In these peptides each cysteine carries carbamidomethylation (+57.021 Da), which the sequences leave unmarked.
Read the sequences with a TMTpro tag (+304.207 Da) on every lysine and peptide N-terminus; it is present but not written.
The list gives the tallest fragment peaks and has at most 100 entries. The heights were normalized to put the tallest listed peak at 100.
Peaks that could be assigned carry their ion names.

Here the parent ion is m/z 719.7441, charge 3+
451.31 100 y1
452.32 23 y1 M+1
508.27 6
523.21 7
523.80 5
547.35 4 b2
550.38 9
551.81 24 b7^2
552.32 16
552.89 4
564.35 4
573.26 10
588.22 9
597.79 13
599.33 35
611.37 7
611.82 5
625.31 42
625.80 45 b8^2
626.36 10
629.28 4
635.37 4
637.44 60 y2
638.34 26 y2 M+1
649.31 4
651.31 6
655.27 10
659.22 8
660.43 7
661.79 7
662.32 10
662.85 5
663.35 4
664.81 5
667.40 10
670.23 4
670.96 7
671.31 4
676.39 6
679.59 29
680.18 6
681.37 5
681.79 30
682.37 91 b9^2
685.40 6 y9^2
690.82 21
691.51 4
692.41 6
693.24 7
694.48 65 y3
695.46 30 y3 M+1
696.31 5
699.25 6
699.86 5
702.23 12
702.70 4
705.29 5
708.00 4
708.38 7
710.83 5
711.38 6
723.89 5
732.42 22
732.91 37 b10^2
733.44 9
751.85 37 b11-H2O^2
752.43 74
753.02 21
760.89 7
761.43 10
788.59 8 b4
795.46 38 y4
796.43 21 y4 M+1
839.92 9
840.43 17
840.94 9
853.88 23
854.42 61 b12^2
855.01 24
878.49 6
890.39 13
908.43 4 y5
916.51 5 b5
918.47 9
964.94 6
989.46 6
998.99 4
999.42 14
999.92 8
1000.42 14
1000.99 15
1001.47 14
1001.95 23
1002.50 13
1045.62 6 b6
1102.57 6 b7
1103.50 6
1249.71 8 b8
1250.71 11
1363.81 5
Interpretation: EILQQEGFITGWK
Confidence: firm, 99%
Modified residues: only the fixed ones; Elemental formula: C88[13C]14H159N19[15N]4O27; Theoretical neutral mass: 2156.2127 Da; Share of listed intensity explained: 45%; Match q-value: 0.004; Protein match: Small ribosomal subunit protein uS8 (rpsH, A0ABY3WJI4); Residues: 38-50; Measured neutral mass: 2156.210 Da

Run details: The origin of the sample is Streptomyces formicae. Recorded for this sample: material: whole-cell biomass; medium: SFM agar; time: 5 days growth. Proteins were subjected to digestion with trypsin. Run on Orbitrap Eclipse, fragmented with CID. Fragments were measured at unit resolution, so match them within 0.5 m/z.